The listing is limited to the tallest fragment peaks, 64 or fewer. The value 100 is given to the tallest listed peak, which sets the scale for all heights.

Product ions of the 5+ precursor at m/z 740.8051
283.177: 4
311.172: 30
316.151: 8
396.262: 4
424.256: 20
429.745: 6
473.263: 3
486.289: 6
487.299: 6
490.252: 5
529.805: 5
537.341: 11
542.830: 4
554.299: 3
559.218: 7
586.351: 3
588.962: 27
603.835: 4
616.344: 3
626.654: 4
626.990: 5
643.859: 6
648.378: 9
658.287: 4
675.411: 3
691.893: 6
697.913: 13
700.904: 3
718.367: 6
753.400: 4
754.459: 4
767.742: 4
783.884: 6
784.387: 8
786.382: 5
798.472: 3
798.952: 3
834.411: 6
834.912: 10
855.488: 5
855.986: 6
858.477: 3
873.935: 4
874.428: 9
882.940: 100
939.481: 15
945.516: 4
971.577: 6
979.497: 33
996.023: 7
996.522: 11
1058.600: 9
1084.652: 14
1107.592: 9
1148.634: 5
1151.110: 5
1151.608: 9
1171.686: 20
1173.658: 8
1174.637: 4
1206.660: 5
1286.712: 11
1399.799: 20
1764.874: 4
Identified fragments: y5 (487.299), y6 +E (616.344), y7 +H (753.400), y9 +PE (979.497), y9(2+) (490.252), y10 +K (1107.592), y10(2+) (554.299), y11 +V (1206.660), y11(2+) (603.835), y13(2+) +ND (718.367), y14(2+) +M (783.884), y15(2+) +T (834.411), y16 +P (1764.874), y16(2+) (882.940), y16(3+) (588.962), y17(2+) +I (939.481), y17(3+) (626.654), y18(2+) +L (996.023), y21(2+) +PNV (1151.110), y21(3+) (767.742), b3 +DIS (316.151), b12 (1286.712), b12(2+) (643.859), b13 +I (1399.799), b16(2+) +PNV (855.488), y16-H2O(2+) (873.935), y16-NH3(2+) (874.428), b13-NH3(2+) (691.893), internal-PNV (311.172), internal-IPNV (424.256), internal-PNVLI (537.341), internal-PTMND (559.218), internal-PTMNDV (658.287), internal-PTHILI (675.411), y17(3+) isotope (626.990), y14(2+) isotope (784.387), y15(2+) isotope (834.912), b16(2+) isotope (855.986), y18(2+) isotope (996.522), y21(2+) isotope (1151.608)
Potential peptides:
1) DISPQAPTHILIIPNVLIPTMNDVKPEHEAALGR (fairly confident, 90%)
Mods: none
Matched intensity: 75%
Cleavages seen: 15 of 33
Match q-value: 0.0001
Protein: Purine nucleoside phosphoramidase (hinT, A0A6L9JI19)
Residues: 31-64
Taxon: Photorhabdus laumondii
Stretches of unproven order: D1-S3, P4-I12, P14-V16, N22-D23, P26-E27, A30-R34

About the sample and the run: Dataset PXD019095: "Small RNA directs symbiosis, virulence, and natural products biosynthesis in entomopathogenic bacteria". Sample organism: Photorhabdus laumondii. The protease here was trypsin. Measurements were performed with Q Exactive as the instrument.